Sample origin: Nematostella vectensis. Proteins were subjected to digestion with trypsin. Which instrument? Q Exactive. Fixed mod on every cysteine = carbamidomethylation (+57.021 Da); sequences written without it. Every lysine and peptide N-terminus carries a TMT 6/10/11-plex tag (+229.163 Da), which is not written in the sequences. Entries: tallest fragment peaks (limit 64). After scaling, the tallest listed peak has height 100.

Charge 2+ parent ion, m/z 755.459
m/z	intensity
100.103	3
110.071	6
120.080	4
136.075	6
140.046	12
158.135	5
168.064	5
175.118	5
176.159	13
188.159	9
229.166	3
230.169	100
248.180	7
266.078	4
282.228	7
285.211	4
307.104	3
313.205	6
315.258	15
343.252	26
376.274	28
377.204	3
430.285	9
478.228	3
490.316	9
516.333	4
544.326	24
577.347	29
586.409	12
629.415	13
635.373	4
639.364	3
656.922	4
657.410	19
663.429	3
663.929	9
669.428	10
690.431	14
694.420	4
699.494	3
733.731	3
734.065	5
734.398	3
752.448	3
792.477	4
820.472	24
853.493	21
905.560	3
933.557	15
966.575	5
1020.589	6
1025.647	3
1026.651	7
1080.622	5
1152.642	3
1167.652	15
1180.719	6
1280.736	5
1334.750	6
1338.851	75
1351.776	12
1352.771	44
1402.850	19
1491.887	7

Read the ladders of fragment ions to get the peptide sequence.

Taking the precursor at m/z 755.459 with its charge of 2+, we get a neutral mass of 1508.903 Da.

The y ladder begins at 19.018 (water plus a proton) and is read from the C-terminus:
y1 376.274: +357.256 = K(+229.16)
y2 490.316: +114.042 = N
y3 577.347: +87.031 = S
y4 690.431: +113.084 = L/I
y5 853.493: +163.062 = Y
y6 966.575: +113.082 = L/I
y7 1080.622: +114.047 = N
y8 1167.652: +87.030 = S
How far from the last y ion to MH+? 342.26 = L/I with the terminal +229.16

The b ions, taken from the N-terminus, build up from a proton (1.007):
b1 343.252: +342.245 = L/I with the terminal +229.16
b2 430.285: +87.033 = S
b3 544.326: +114.041 = N
b4 657.410: +113.084 = L/I
b5 820.472: +163.062 = Y
b6 933.557: +113.085 = L/I
b7 1020.589: +87.032 = S
Last b ion to MH+ minus water: 471.31 = a mass that would fit K(+229.16) + N

LSNIYISNK, calculated mass 1508.897 Da, is the peptide that was matched. The masses do not tell L from I, so that choice is not read from the ladders.

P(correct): 90%
Peaks accounted for:
- tag ion, 230.169
- y3, 577.347
- y1, 376.274
- b1, 343.252
- b5, 820.472
- b3, 544.326
- y5, 853.493
- b4, 657.410
- b6, 933.557
- a1, 315.258
- y8, 1167.652
- y4, 690.431
- a4, 629.415
- b2, 430.285
- y2, 490.316
- b7, 1020.589
- immonium Y, 136.075
- y6, 966.575
- y7, 1080.622
- a5, 792.477
- a3, 516.333
- a6, 905.560
- int. SNIY, 478.228